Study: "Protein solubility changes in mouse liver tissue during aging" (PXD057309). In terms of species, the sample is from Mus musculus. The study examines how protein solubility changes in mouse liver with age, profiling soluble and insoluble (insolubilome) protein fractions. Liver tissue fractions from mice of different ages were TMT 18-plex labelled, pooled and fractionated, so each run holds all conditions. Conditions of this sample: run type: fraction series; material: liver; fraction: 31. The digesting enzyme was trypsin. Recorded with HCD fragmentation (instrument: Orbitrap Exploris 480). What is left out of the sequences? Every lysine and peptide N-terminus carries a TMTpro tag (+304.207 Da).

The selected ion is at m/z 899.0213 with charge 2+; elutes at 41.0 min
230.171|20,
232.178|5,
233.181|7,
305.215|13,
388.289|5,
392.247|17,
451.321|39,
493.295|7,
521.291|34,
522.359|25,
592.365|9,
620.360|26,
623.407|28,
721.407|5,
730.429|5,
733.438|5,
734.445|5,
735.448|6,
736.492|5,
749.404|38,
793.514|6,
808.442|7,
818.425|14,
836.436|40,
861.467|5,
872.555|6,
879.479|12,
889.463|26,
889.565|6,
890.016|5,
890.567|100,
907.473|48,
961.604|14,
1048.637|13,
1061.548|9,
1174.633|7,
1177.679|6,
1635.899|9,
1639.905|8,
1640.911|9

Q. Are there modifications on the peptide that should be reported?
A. No.

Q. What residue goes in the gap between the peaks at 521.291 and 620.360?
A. With a residue mass of 99.068, valine (V) matches the gap of 99.069.

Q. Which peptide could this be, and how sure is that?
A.
1. SEVESAPGLTAK | very high

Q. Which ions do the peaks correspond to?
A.
mz,ion
305.215,whole tag
392.247,b1
451.321,y1
493.295,a2
521.291,b2
522.359,y2
592.365,a3
620.360,b3
623.407,y3
721.407,a4
736.492,y4
749.404,b4
793.514,y5
808.442,a5
818.425,b5-H2O
836.436,b5
872.555,y6-H2O
879.479,a6
889.463,b6-H2O
890.016,parent-H2O²⁺
890.567,y6
907.473,b6
961.604,y7
1048.637,y8
1061.548,b8
1174.633,b9
1177.679,y9

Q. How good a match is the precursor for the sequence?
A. Theoretical m/z = 899.0161, thus error = +5.8 ppm.

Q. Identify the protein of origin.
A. Protein Hook homolog 2 (Hook2, Q7TMK6), residues 225 to 236.

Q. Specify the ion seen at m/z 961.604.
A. At m/z 961.604 the ion is y7, which denotes the last 7 residues (APGLTAK), charge 1+.